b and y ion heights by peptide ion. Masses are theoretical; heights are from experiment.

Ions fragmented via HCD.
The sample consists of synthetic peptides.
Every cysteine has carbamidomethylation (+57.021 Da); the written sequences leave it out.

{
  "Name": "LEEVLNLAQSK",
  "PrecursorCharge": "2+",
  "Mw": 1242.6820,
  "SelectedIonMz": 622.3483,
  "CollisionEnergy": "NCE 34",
  "productMz": [147.113, 234.145, 243.134, 362.203, 372.177, 433.241, 546.325, 660.367, 773.452, 872.520, 1001.563, 1130.605],
  "h": [44, 26, 100, 17, 60, 37, 23, 51, 55, 21, 36, 6],
  "ion": ["y1", "y2", "b2", "y3", "b3", "y4", "y5", "y6", "y7", "y8", "y9", "y10"]
}

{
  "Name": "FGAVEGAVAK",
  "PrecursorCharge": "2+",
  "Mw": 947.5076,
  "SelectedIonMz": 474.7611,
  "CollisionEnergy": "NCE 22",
  "productMz": [147.113, 205.097, 218.150, 276.134, 317.218, 337.198, 372.716, 375.203, 388.255, 401.227, 445.277, 504.245, 561.267, 574.320, 632.304, 673.388, 731.372, 744.425, 801.446],
  "h": [6, 72, 10, 68, 4, 4, 10, 20, 2, 2, 36, 7, 1, 100, 3, 74, 3, 62, 75],
  "ion": ["y1", "b2", "y2", "b3", "y3", "y7^2", "y8^2", "b4", "y4", "y9^2", "y5", "b5", "b6", "y6", "b7", "y7", "b8", "y8", "y9"]
}

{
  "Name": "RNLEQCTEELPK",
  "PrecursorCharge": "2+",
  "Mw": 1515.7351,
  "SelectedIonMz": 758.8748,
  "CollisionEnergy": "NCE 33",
  "productMz": [147.113, 244.166, 271.151, 357.250, 384.235, 401.187, 451.711, 486.292, 513.278, 516.232, 580.754, 615.335, 641.337, 685.822, 716.383, 801.367, 876.413, 902.415, 1004.472, 1031.458, 1133.514, 1160.500, 1246.598, 1273.584, 1360.641],
  "h": [12, 100, 1, 9, 2, 2, 2, 4, 10, 3, 4, 1, 8, 1, 1, 7, 1, 6, 2, 18, 5, 79, 15, 61, 1],
  "ion": ["y1", "y2", "b2", "y3", "b3", "b6^2", "b7^2", "y4", "b4", "b8^2", "b9^2", "y5", "b5", "b11^2", "y6", "b6", "y7", "b7", "y8", "b8", "y9", "b9", "y10", "b10", "y11"]
}

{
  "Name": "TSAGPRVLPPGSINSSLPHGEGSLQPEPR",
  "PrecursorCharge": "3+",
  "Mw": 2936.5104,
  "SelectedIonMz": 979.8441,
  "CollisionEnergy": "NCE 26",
  "productMz": [175.119, 272.172, 440.256, 498.267, 560.809, 603.797, 617.351, 626.326, 652.323, 674.373, 708.865, 717.889, 752.381, 761.405, 782.452, 795.897, 817.947, 852.919, 883.463, 935.003, 963.513, 1012.506, 1028.035, 1069.527, 1078.540, 1100.061, 1120.611, 1156.603, 1206.586, 1220.633, 1233.695, 1303.639, 1333.680, 1416.723, 1503.755, 1521.802, 1634.886],
  "h": [4, 42, 4, 25, 7, 14, 3, 5, 100, 12, 14, 11, 21, 7, 35, 5, 5, 5, 17, 22, 8, 9, 11, 34, 9, 4, 7, 5, 12, 18, 7, 75, 16, 3, 3, 4, 31],
  "ion": ["y1", "y2", "b9^2", "y4", "b12^2", "y11^2", "b13^2", "y5", "y12^2", "b14^2", "y13^2", "b15^2", "y14^2", "b16^2", "b8", "y15^2", "b17^2", "y16^2", "y8", "b19^2", "b20^2", "y9", "b21^2", "y10", "y21^2", "b23^2", "b12", "b24^2", "y11", "b25^2", "b13", "y12", "b27^2", "y13", "y14", "b16", "b17"]
}

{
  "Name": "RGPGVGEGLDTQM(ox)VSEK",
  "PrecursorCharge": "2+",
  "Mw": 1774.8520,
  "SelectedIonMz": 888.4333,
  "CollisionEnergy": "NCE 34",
  "productMz": [147.113, 276.155, 363.187, 368.204, 412.225, 462.256, 467.272, 469.738, 520.262, 524.294, 584.291, 609.291, 653.337, 657.809, 710.358, 750.859, 823.442, 838.398, 938.469, 953.424, 1039.517, 1123.530, 1167.575, 1314.611, 1413.679, 1500.711, 1629.754],
  "h": [35, 16, 70, 3, 5, 23, 15, 8, 25, 5, 16, 9, 25, 28, 18, 3, 30, 9, 100, 3, 29, 5, 49, 12, 8, 3, 3],
  "ion": ["y1", "y2", "y3", "b4", "b9^2", "y4", "b5", "b10^2", "b11^2", "b6", "b12^2", "y5", "b7", "b13^2", "b8", "b15^2", "b9", "y7", "b10", "y8", "b11", "y10", "b12", "b13", "b14", "b15", "b16"]
}

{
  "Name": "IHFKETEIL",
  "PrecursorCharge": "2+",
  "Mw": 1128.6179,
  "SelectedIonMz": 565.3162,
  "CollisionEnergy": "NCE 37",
  "productMz": [132.102, 245.186, 251.150, 378.706, 398.219, 440.245, 443.227, 499.769, 508.774, 526.314, 655.356, 732.414, 756.404, 879.482, 885.446, 998.531, 1016.541],
  "h": [35, 20, 100, 4, 50, 1, 16, 3, 4, 7, 12, 3, 10, 4, 37, 4, 1],
  "ion": ["y1", "y2", "b2", "b6^2", "b3", "y7^2", "b7^2", "b8^2", "y8^2", "b4", "b5", "y6", "b6", "y7", "b7", "b8", "y8"]
}